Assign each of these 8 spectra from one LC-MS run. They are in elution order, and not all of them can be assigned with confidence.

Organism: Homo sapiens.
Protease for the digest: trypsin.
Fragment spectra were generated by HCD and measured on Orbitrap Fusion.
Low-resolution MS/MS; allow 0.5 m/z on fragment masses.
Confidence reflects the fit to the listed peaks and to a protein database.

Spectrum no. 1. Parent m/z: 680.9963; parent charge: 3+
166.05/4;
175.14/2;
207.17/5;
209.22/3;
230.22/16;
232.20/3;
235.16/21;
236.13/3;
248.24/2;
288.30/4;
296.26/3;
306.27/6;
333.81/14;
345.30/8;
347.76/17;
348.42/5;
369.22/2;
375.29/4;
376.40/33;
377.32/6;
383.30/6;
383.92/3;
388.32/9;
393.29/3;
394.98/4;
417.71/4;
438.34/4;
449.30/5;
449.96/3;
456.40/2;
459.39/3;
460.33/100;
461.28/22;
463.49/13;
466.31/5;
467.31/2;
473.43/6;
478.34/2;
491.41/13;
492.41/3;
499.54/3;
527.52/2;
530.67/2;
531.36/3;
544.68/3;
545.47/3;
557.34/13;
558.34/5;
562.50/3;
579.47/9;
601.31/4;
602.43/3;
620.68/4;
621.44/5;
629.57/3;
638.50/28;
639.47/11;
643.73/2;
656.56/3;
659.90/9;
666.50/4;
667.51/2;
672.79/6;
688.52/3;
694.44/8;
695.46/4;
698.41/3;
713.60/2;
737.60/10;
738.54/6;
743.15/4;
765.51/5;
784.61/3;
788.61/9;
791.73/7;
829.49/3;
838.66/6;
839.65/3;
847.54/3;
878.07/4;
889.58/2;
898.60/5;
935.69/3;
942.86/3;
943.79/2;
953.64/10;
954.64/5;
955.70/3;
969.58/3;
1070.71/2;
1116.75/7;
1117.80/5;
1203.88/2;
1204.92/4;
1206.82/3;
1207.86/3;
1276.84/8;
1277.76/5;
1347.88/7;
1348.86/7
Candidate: (+229.16)-DDPHAC(+57.02)YS(+27.99)TVFDK(+229.16) (high, 85%)
Modified residues: a TMT 6/10/11-plex tag on the N-terminus, carbamidomethylation on C6, formylation on S8 and a TMT 6/10/11-plex tag on K13
Mass error: +0.3 ppm
Bonds covered: 12 of 12
Residues whose order the peaks leave open: none
What each peak is:
ion	m/z
y1	376.40
y2	491.41
y3	638.50
y4	737.60
y5	838.66
y6	953.64
y7	1116.75
y10^2	743.15
b1	345.30
b2	460.33
b3	557.34
b4	694.44
b4^2	347.76
b5	765.51
b6^2	463.49
y2-H2O	473.43
y3-NH3	621.44
y1 isotope	377.32
b2 isotope	461.28
y2 isotope	492.41
b3 isotope	558.34
y3 isotope	639.47
b4 isotope	695.46
y4 isotope	738.54
y5 isotope	839.65
y6 isotope	954.64
y7 isotope	1117.80

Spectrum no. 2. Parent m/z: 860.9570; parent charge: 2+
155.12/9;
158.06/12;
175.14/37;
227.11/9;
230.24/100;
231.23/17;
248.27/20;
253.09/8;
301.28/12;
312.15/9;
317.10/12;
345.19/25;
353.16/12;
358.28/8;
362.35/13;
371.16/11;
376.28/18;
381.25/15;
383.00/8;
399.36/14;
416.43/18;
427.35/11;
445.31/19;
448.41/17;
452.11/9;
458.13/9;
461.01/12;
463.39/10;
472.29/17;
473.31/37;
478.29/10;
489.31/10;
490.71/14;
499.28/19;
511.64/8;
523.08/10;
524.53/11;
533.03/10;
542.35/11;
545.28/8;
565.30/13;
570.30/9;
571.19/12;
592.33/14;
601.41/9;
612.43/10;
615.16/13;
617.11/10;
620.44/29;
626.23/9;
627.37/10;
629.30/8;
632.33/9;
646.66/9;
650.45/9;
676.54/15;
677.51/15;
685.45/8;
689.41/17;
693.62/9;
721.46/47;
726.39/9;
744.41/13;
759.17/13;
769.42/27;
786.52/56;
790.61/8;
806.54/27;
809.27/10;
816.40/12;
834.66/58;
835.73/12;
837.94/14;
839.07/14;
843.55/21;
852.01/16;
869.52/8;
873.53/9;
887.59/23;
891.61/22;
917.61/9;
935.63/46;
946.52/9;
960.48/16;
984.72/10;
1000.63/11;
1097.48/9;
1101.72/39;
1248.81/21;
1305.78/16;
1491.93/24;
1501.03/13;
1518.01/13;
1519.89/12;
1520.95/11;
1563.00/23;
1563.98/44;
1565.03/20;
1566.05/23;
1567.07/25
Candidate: (+229.16)-S(+27.99)QFTITPGSEQIR (high, 85%)
Modified residues: a TMT 6/10/11-plex tag on the N-terminus and formylation on S1
Mass error: -0.0 ppm
Bonds covered: 10 of 12
Residues whose order the peaks leave open: S1-Q2, Q11-I12
What each peak is:
ion	m/z
y1	175.14
y3	416.43
y4	545.28
y5	632.33
y6	689.41
y7	786.52
y8	887.59
y9	1000.63
y10	1101.72
y11	1248.81
b2	473.31
b3	620.44
b4	721.46
b5	834.66
b6	935.63
b10	1305.78
y3-NH3	399.36
y8-H2O	869.52
b6-H2O	917.61
a2	445.31
a5	806.54
b1 or y6^2	345.19
parent-H2O^2	852.01
b5 isotope	835.73

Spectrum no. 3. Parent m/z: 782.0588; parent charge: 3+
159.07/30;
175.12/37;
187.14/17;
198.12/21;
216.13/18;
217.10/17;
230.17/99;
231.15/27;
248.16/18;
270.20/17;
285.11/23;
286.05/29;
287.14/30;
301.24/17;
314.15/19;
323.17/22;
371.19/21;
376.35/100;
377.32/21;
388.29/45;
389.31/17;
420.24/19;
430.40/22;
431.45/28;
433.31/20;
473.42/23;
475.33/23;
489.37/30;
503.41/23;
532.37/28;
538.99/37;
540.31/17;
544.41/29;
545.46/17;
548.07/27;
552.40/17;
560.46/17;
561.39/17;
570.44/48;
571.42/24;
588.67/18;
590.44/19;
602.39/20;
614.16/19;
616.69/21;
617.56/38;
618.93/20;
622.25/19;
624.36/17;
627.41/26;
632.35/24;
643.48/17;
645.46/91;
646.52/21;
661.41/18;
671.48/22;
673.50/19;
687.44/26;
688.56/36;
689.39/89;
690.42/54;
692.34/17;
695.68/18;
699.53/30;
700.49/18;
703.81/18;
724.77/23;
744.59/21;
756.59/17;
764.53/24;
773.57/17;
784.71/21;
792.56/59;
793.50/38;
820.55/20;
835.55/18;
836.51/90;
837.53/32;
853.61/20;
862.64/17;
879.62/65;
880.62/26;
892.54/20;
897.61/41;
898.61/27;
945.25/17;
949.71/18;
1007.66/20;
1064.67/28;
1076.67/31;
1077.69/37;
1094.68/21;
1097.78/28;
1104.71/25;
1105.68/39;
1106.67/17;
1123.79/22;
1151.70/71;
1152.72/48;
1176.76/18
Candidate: (+229.16)-TVNTFSQSVSS(+27.99)LFGEDNVR (moderate, 70%); alternatively (+229.16)-TVNTFSQSVS(+27.99)SLFGEDNVR (very low, 20%)
What each peak is, taking the likeliest candidate:
ion	m/z
y1	175.12
y3	388.29
y4	503.41
y5	632.35
y6	689.39
y7	836.51
y9	1064.67
y10	1151.70
b2	430.40
b3	544.41
b4	645.46
b5	792.56
b6	879.62
b8	1094.68
b4-H2O	627.41
a5	764.53
b7 or y18^2	1007.66
b8-H2O or b18-H2O^2	1076.67
b4 isotope	646.52
b5 isotope	793.50
y7 isotope	837.53
b6 isotope	880.62
y10 isotope	1152.72

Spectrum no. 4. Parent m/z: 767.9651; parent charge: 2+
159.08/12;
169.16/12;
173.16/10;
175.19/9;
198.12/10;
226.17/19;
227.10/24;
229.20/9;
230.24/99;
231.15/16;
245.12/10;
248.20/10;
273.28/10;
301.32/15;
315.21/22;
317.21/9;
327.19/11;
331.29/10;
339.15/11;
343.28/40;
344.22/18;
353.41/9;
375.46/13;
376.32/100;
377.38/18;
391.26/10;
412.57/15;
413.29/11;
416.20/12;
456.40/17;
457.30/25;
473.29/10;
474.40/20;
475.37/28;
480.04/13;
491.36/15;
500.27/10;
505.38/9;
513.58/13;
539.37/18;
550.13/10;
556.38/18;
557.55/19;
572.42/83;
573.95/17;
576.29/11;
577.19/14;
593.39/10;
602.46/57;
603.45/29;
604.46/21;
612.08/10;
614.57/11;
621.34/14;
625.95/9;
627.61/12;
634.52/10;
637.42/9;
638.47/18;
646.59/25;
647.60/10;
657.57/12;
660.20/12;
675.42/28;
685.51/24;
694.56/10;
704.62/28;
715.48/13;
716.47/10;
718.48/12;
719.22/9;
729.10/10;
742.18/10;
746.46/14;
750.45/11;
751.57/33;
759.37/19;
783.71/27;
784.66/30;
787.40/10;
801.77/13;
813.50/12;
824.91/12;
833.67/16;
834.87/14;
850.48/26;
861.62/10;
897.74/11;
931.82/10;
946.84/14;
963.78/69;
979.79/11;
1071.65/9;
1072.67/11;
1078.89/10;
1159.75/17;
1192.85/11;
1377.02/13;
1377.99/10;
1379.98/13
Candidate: (+229.16)-LNN(+0.98)LVLFDK(+229.16) (very high, 98%)
Modified residues: a TMT 6/10/11-plex tag on the N-terminus, deamidation on N3 and a TMT 6/10/11-plex tag on K9
Mass error: -1.0 ppm
Bonds covered: 8 of 8
Residues whose order the peaks leave open: none
What each peak is:
ion	m/z
y1	376.32
y2	491.36
y3	638.47
y4	751.57
y5	850.48
y6	963.78
y7	1078.89
y8	1192.85
b1	343.28
b2	457.30
b3	572.42
b4	685.51
b5	784.66
b6	897.74
b8	1159.75
y2-NH3	474.40
a1	315.21
parent-H2O^2	759.37
y1 isotope	377.38

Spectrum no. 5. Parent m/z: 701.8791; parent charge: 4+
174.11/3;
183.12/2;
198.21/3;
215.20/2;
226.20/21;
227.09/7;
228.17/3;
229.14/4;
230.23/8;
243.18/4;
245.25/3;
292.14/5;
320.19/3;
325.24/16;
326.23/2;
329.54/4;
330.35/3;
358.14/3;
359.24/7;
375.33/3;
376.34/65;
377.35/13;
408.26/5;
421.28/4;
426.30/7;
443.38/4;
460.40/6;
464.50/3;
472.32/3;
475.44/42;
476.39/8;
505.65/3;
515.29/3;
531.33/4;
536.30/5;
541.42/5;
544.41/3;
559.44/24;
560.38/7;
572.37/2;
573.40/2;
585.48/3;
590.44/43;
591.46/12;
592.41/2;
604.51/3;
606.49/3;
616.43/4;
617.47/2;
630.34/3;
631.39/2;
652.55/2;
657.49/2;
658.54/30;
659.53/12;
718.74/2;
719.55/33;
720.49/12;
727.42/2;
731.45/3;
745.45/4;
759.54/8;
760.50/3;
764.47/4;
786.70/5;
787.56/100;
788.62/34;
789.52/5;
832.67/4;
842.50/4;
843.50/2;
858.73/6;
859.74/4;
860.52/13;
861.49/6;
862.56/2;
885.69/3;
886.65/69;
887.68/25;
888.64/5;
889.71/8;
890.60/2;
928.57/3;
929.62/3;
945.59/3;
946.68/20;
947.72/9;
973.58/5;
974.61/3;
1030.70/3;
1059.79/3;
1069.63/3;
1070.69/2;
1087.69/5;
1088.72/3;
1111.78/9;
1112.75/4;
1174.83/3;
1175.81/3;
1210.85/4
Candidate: (+229.16)-ETVVEVPQVTW(+3.99)EDIGGLEDVK(+229.16) (moderate, 80%)
What each peak is:
ion	m/z
y1	376.34
y2	475.44
y3	590.44
y4	719.55
y5	832.67
y6	889.71
y7	946.68
y8	1059.79
y9	1174.83
y10^2	652.55
b1	359.24
b2	460.40
b3	559.44
b4	658.54
b5	787.56
b6	886.65
b8	1111.78
b9	1210.85
b3-H2O	541.42
y1 isotope	377.35
y2 isotope	476.39
b3 isotope	560.38
y3 isotope	591.46
b4 isotope	659.53
y4 isotope	720.49
b5 isotope	788.62
b6 isotope	887.68
y6 isotope	890.60
y7 isotope	947.72
b8 isotope	1112.75
y9 isotope	1175.81

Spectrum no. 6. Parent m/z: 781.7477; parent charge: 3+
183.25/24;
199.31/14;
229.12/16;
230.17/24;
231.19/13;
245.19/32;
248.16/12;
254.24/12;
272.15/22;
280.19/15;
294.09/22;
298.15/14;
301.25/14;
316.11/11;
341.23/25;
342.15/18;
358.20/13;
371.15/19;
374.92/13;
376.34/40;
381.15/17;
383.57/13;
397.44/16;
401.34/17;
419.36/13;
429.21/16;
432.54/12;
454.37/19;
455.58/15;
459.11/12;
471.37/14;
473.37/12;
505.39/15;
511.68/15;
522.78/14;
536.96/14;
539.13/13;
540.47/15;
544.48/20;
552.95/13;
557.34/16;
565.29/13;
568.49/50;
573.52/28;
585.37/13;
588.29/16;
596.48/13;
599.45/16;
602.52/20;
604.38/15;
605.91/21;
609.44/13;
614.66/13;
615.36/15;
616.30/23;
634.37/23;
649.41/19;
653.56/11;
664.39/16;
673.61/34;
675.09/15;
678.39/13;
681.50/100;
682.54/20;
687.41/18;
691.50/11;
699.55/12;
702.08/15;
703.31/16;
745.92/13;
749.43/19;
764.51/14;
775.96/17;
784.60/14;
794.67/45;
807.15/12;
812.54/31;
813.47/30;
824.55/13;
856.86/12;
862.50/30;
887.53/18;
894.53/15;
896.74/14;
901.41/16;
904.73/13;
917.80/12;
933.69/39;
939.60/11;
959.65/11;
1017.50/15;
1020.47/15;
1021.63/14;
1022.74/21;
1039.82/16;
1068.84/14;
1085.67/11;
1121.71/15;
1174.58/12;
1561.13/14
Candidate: (+229.16)-APGIILLDEATSALDT(+27.99)SNER (low, 55%); alternatively (+229.16)-APGIILLDEATSALDTS(+27.99)NER (very low, 35%)
What each peak is, taking the likeliest candidate:
ion	m/z
y4	505.39
y5	634.37
y6	749.43
y7	862.50
y8	933.69
y9	1020.47
y10	1121.71
b1	301.25
b4	568.49
b5	681.50
b6	794.67
b8	1022.74
a4	540.47
a5 or b11-H2O^2	653.56
b5 isotope	682.54

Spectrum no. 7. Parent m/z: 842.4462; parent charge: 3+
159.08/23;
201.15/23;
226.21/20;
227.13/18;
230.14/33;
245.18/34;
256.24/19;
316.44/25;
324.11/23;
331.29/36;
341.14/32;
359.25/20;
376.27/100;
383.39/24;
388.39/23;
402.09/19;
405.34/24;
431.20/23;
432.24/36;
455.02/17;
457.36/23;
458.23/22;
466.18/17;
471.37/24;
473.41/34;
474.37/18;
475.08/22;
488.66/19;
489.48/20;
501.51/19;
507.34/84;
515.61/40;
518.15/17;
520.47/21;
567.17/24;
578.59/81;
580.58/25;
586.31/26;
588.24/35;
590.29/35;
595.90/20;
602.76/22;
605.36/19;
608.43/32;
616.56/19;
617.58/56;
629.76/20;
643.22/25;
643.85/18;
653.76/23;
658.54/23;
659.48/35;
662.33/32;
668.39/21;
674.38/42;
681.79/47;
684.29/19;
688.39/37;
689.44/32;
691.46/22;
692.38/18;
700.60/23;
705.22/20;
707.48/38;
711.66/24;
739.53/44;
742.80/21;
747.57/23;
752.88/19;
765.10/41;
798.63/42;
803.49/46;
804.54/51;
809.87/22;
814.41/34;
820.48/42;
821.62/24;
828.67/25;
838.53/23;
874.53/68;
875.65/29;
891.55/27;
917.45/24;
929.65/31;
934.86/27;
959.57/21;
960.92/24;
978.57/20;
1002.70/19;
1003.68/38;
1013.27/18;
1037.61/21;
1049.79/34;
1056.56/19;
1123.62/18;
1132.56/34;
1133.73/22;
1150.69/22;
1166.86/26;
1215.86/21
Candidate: no peptide assigned

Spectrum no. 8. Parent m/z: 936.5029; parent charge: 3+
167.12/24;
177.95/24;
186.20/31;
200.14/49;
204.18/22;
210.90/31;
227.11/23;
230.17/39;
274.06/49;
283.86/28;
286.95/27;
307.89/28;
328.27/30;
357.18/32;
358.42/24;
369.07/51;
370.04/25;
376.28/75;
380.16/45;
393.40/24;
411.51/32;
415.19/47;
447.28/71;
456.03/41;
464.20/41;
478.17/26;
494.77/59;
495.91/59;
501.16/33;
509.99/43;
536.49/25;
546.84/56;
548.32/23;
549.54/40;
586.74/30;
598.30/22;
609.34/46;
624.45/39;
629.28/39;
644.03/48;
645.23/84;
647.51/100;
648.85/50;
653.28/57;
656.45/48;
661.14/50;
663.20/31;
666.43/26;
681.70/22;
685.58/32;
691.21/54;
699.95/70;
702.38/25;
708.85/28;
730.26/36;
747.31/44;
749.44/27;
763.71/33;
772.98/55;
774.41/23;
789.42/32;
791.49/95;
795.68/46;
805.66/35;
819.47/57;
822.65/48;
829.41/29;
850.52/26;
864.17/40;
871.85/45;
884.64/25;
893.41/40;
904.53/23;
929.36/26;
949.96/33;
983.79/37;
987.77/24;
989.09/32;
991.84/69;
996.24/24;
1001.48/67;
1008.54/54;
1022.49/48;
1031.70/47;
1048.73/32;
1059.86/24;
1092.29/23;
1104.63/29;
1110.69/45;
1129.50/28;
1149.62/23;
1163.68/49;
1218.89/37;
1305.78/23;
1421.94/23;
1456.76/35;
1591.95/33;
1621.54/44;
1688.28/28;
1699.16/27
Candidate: (+229.16)-YAPTEAQLNAVDALIDS(+27.99)MSLAK(+229.16) (very low, 35%)
What each peak is:
ion	m/z
y1	376.28
y2	447.28
y4	647.51
y6	893.41
y7	1008.54
y10	1305.78
b2	464.20
b5	791.49
y8-NH3	1104.63
b5-NH3	774.41